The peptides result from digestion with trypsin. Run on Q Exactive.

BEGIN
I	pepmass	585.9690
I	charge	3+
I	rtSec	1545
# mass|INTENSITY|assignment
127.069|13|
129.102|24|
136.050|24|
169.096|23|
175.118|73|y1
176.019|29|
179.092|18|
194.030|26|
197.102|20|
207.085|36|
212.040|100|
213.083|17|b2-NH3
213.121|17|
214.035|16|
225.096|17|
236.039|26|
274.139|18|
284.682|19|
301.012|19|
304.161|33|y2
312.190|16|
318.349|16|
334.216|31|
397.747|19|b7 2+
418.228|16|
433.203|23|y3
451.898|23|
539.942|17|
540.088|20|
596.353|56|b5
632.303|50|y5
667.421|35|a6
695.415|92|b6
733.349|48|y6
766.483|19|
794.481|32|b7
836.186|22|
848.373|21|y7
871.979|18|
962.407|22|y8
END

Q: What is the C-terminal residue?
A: Arginine, i.e. R.

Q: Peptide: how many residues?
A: Number of residues: 15.

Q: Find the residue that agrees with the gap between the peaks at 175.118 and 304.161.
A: They sit 129.043 apart, and that matches glutamate (E) (residue mass 129.043).

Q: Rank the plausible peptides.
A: TQRPLVVNDTAQEER (near certain, 99%)